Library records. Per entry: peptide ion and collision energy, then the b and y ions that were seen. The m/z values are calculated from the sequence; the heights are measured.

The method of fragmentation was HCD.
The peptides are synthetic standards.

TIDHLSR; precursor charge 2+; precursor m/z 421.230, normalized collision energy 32
175.119=258 "y1"
215.139=94 "b2"
256.651=298 "y4²⁺"
262.151=152 "y2"
314.164=240 "y5²⁺"
370.706=132 "y6²⁺"
375.235=264 "y3"
512.294=679 "y4"
627.321=999 "y5"

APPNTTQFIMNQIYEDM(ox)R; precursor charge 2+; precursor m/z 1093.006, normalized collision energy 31
169.097=978 "b2"
175.119=292 "y1"
322.154=999 "y2"
380.193=176 "b4"
437.181=121 "y3"
566.224=167 "y4"
582.288=135 "b6"
710.347=345 "b7"
729.287=517 "y5"
842.371=193 "y6"
857.415=189 "b8"
1008.961=133 "y16²⁺"
1057.488=960 "y17²⁺"
1084.473=567 "y8"
1215.513=497 "y9"
1328.597=354 "y10"
1475.666=368 "y11"

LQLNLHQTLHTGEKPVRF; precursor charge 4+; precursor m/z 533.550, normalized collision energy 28
166.086=27 "y1"
242.150=233 "b2"
355.234=28 "b3"
467.261=79 "y8²⁺"
517.279=143 "y13³⁺"
518.309=122 "y4"
535.791=42 "y9²⁺"
554.974=41 "y14³⁺"
592.988=123 "y15³⁺"
630.683=999 "y16³⁺"
642.857=69 "y11²⁺"
650.362=22 "b11²⁺"
673.369=232 "y17³⁺"
706.886=135 "y12²⁺"
775.415=122 "y13²⁺"
831.957=33 "y14²⁺"
832.468=92 "y7"
888.979=37 "y15²⁺"
933.515=31 "y8"

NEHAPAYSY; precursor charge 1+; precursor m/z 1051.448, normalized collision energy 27
381.152=474 "b3"
432.177=49 "y3"
452.189=999 "b4"
600.266=600 "y5"
620.279=125 "b6"
671.304=184 "y6"
783.342=204 "b7"
808.362=168 "y7"
870.374=88 "b8"

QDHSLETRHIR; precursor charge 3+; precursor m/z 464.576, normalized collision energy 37
175.119=653 "y1"
213.135=79 "y3²⁺"
288.203=140 "y2"
291.185=40 "y4²⁺"
341.709=843 "y5²⁺"
406.230=84 "y6²⁺"
425.262=259 "y3"
462.772=240 "y7²⁺"
506.288=999 "y8²⁺"
574.818=454 "y9²⁺"
632.331=106 "y10²⁺"
1011.569=34 "y8"